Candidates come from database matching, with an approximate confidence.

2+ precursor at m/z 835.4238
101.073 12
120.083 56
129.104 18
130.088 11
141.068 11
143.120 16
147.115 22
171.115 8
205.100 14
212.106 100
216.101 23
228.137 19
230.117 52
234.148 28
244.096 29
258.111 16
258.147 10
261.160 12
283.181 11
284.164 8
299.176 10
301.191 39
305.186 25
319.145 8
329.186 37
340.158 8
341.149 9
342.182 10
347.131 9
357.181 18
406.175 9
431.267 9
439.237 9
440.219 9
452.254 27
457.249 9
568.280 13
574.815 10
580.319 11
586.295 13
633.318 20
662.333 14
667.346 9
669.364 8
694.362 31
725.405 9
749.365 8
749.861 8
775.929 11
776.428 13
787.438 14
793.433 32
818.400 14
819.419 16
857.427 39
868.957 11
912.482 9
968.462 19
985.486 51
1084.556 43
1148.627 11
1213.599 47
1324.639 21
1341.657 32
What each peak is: {"147.115": "y1", "234.148": "y2", "305.186": "y3", "452.254": "y4", "580.319": "y5", "694.362": "y6", "857.427": "y7", "985.486": "y8", "1084.556": "y9", "1213.599": "y10", "1341.657": "y11", "230.117": "b3", "329.186": "b4", "457.249": "b5", "586.295": "b6", "129.104": "y1-H2O", "130.088": "y1-NH3", "968.462": "y8-NH3", "1324.639": "y11-NH3", "662.333": "y11-H2O^2+", "141.068": "b2-H2O", "212.106": "b3-H2O", "439.237": "b5-H2O", "440.219": "b5-NH3", "568.280": "b6-H2O", "667.346": "b7-H2O", "301.191": "a4", "143.120": "int AV-CO", "171.115": "int AV", "228.137": "int VQ", "258.111": "int QE", "299.176": "int AVQ", "357.181": "int VQE", "406.175": "int QYN", "101.073": "immonium Q", "120.083": "immonium F"}
Best hit: GTAVQEVQYNQFASK [0.99]
Formula: C73H112N20O25
Mass error: +13.3 ppm
Organism: Leuconostoc gasicomitatum
Measured neutral mass: 1668.833 Da

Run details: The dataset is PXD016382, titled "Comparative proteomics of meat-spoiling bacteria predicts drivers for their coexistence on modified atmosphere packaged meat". Sample details: material: bacterial cells; medium: meat simulation medium; time: exponential growth phase. Proteolysis: trypsin. Instrument used: Q Exactive HF-X. Fragmentation used: HCD.